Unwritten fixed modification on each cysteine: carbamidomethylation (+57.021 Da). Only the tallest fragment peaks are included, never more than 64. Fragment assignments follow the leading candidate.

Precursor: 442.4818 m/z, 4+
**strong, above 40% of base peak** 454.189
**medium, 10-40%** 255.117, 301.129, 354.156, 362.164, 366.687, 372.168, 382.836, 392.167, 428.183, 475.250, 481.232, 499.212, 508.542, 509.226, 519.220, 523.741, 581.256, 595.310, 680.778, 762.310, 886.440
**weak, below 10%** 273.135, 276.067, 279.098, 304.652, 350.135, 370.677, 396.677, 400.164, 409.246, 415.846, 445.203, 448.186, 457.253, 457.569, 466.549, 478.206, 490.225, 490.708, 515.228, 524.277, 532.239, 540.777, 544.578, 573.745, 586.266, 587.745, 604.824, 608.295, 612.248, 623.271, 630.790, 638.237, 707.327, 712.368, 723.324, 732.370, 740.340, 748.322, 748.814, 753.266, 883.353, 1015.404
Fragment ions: 540.777 y_9 2+, 604.824 y_10 2+ +K, 712.368 y_12 2+ +SQ, 475.250 y_12 3+
Putative peptide: ETISQKGEFAYTHKK
Probability: 60%
Neutral mass: 1765.898 Da

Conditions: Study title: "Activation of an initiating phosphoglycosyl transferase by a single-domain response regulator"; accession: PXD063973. Sample from Myxococcus xanthus DK 1622. The sample: strain: DK1622 background; material: cells. The peptides come from proteins digested with trypsin. Measured on Orbitrap Exploris 480 (HCD).